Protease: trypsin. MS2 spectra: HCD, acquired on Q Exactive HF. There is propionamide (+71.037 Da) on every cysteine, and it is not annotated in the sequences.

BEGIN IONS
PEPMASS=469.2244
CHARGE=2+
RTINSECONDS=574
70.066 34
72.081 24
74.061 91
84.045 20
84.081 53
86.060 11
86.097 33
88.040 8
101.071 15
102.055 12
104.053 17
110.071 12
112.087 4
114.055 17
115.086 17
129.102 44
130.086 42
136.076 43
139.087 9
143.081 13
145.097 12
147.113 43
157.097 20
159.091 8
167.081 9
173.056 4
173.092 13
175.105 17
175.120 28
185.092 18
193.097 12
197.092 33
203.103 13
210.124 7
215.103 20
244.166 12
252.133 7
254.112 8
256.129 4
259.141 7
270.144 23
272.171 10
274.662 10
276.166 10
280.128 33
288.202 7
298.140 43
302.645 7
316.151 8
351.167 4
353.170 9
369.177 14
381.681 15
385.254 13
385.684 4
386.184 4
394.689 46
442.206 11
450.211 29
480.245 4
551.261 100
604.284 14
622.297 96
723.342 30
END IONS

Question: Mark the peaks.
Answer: y1 (175.120), y2 (276.166), y3 (450.211), y4 (551.261), y5 (622.297), y6 (723.342), b1 (114.055), b2 (215.103), b3 (316.151), y2-NH3 (259.141), y5-H2O (604.284), y5-H2O(2+) (302.645), y6-H2O(2+) (353.170), b2-H2O (197.092), b3-H2O (298.140), b4-H2O (369.177), a1 (86.060), imm T (74.061), imm R-NH3 (112.087)

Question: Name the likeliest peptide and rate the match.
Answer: (ac)-ATTATCTR - very strong

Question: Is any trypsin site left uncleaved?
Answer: Missed sites: 0.

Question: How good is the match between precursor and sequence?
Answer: Error in ppm: +0.8 (calculated m/z 469.2240).

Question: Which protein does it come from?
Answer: Calcium/calmodulin-dependent protein kinase type II subunit gamma (CAMK2G, Q13555), residues 2 to 9.